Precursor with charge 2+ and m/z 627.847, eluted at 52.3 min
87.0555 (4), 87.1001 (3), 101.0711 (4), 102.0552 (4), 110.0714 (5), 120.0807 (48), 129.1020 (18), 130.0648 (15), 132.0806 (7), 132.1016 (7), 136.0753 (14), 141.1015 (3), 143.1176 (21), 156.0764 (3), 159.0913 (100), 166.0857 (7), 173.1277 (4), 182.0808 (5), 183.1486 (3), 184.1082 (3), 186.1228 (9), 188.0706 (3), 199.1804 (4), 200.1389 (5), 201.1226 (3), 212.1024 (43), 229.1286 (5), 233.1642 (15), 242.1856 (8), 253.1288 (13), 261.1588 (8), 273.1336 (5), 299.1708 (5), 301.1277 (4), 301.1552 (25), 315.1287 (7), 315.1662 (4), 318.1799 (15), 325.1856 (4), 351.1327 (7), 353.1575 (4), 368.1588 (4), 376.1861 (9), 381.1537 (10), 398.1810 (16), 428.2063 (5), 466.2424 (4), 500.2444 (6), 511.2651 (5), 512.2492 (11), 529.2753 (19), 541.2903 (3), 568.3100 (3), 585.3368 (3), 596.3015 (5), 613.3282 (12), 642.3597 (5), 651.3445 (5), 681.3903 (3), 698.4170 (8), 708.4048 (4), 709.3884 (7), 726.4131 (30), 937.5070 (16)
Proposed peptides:
1. GKENALLPNWL - 0.99
PTMs: none
Theoretical neutral mass: 1253.6768 Da
Bond coverage: 7 of 10
Peptide ends: one end was not made by the enzyme
Order taken from the database: G1-K2, N4-A5, P8-N9
Identified fragments:
87.0555 4 N immonium
87.1001 3 ?
101.0711 4 ?
102.0552 4 E immonium
110.0714 5 ?
120.0807 48 ?
129.1020 18 ?
130.0648 15 ?
132.0806 7 ?
132.1016 7 y1
136.0753 14 ?
141.1015 3 ?
143.1176 21 ?
156.0764 3 ?
159.0913 100 W immonium
166.0857 7 ?
173.1277 4 ?
182.0808 5 ?
183.1486 3 ?
184.1082 3 ?
186.1228 9 b2
188.0706 3 ?
199.1804 4 ?
200.1389 5 ?
201.1226 3 ?
212.1024 43 ?
229.1286 5 ?
233.1642 15 ?
242.1856 8 ?
253.1288 13 ?
261.1588 8 ?
273.1336 5 ?
299.1708 5 NAL internal
301.1277 4 ?
301.1552 25 ?
315.1287 7 ENA internal
315.1662 4 b3
318.1799 15 y2
325.1856 4 LPN internal
351.1327 7 ?
353.1575 4 ?
368.1588 4 ?
376.1861 9 ?
381.1537 10 ?
398.1810 16 PNW internal
428.2063 5 ?
466.2424 4 ?
500.2444 6 b5
511.2651 5 y4-H2O
512.2492 11 y4-NH3
529.2753 19 y4
541.2903 3 ?
568.3100 3 ?
585.3368 3 a6
596.3015 5 b6-NH3
613.3282 12 b6
642.3597 5 y5
651.3445 5 ?
681.3903 3 ?
698.4170 8 a7
708.4048 4 b7-H2O
709.3884 7 b7-NH3
726.4131 30 b7
937.5070 16 b9

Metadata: Sample details: material: liver. Digestion was done with trypsin. Fragmentation = HCD.